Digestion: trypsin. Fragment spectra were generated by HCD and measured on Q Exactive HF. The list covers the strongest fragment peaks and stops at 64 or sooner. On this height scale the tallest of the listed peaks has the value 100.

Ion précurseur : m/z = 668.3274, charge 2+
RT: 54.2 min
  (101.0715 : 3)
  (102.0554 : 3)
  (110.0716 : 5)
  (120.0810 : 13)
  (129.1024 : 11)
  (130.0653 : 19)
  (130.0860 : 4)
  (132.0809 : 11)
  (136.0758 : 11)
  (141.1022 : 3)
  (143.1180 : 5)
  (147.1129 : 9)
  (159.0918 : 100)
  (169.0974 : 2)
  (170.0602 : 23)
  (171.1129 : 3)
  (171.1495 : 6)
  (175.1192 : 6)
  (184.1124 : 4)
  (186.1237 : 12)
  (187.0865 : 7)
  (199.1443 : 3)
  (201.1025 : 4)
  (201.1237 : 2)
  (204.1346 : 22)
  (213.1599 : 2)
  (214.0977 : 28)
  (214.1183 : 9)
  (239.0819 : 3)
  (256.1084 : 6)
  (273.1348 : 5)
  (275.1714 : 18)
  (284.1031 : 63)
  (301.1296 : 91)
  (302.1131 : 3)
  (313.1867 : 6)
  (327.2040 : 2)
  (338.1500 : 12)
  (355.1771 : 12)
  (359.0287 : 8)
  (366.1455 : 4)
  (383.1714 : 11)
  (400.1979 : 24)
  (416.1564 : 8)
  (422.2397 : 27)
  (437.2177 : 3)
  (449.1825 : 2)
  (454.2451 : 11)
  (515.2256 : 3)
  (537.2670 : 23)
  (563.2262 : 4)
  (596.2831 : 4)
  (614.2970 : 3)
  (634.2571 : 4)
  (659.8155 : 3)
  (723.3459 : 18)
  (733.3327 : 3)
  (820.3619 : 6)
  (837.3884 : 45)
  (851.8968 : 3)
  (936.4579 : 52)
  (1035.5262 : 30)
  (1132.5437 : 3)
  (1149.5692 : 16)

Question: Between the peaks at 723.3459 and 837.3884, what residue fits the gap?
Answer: That is a gap of 114.0425, so it matches asparagine (N) (residue mass 114.0429).

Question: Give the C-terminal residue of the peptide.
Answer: It is lysine (K).

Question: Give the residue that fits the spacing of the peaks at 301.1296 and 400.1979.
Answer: The interval measures 99.0683 and matches valine (V), residue mass 99.0684.

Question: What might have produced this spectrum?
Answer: WNVVNWDFAGK
Match confidence: confident
Also possible: n/a

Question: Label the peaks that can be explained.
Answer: immonium F 120.0810 | y1-H2O 129.1024 | y1-NH3 130.0860 | y1 147.1129 | immonium W 159.0918 | int VV-CO 171.1495 | y2-H2O 186.1237 | int VV 199.1443 | y2 204.1346 | int NV 214.1183 | a2 273.1348 | y3 275.1714 | b2-NH3 284.1031 | b2 301.1296 | int WD 302.1131 | int NVV 313.1867 | b3-NH3 383.1714 | b3 400.1979 | int NWD 416.1564 | y4 422.2397 | int WDF 449.1825 | int VNWD 515.2256 | y5 537.2670 | int NWDF 563.2262 | b5-NH3 596.2831 | precursor-NH3 2+ 659.8155 | y6 723.3459 | y7-NH3 820.3619 | y7 837.3884 | y8 936.4579 | y9 1035.5262 | y10 1149.5692

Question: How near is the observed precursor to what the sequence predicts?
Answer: Taking 668.3277 as the calculated m/z, the error equals -0.4 ppm.

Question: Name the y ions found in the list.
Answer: y1, y2, y3, y4, y5, y6, y7, y8, y9 and y10.